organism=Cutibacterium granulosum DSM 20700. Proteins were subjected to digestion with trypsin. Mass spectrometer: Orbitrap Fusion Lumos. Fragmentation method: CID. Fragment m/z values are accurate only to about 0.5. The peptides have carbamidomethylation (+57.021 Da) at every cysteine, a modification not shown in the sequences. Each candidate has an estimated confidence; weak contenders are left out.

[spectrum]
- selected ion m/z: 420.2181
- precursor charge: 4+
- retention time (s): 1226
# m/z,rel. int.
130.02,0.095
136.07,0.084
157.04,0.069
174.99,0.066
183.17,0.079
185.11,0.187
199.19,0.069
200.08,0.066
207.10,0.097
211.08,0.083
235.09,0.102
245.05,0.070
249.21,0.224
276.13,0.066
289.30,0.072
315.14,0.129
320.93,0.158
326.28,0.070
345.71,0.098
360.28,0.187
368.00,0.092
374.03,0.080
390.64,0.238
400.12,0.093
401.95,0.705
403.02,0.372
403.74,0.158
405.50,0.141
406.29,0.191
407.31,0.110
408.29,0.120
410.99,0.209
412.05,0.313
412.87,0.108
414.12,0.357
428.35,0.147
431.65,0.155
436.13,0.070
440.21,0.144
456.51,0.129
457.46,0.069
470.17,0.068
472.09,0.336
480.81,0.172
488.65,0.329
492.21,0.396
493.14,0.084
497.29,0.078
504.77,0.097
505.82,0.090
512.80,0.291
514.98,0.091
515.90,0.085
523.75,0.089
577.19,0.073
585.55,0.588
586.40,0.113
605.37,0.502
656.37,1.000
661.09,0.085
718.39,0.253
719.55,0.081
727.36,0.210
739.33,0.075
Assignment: GRYDLIHPNDHVNK, probability 99%
PTMs: none
Elemental formula: C73H112N24O22
Calculated monoisotopic mass: 1676.8383 Da
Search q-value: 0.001
Protein match: Aspartate ammonia-lyase (aspA, U1EXG3)
Residues: 38-51
Measured neutral mass: 1676.843 Da
Peak identities: 605.37 -> b5 | 492.21 -> b4 | 412.05 -> y7++ | 718.39 -> b6 | 360.28 -> y3 | 480.81 -> y8++ | 428.35 -> b7++ | 493.14 -> b4 isotope | 136.07 -> imm(Y) | 719.55 -> b6 isotope | 497.29 -> y4